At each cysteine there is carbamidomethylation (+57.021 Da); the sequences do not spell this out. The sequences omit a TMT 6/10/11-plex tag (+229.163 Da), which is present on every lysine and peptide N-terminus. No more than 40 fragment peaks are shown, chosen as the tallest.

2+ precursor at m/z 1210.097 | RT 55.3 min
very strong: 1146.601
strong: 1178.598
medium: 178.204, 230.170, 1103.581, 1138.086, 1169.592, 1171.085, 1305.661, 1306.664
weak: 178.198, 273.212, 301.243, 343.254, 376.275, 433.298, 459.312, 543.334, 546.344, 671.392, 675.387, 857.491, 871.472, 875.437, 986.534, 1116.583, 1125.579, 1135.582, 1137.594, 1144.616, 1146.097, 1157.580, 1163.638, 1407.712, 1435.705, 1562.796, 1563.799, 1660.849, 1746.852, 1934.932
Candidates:
1) LAEQAERYDEM(ox)VESM(ox)K | probable
Modifications: oxidation on M11 and oxidation on M15
Cleavages seen: 6 of 15
Precursor neutral mass: 2418.179 Da
Order not fixed by the main ion series: A2-E3, A5-E6, R7-D9, E10-M15
Interpreted peaks: 376.275 = y1, 343.254 = b1, 543.334 = b3, 671.392 = b4, 871.472 = b6, 1305.661 = b9, 459.312 = y2-CH4SO, 546.344 = y3-CH4SO, 675.387 = y4-CH4SO, 230.170 = whole tag, 1306.664 = b9 13C

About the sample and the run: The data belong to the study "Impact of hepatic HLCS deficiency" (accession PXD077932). This one is from Mus musculus. Experimental condition: run type: fraction series; material: liver; genotype: Hlcs floxed; time: 24 h fasted; tmt mix: eGFP-injected control and iCre-injected Hlcs liver knockout; fraction: 20. Enzyme used for proteolysis: trypsin. MS instrument: Orbitrap Fusion Lumos | fragmentation: HCD.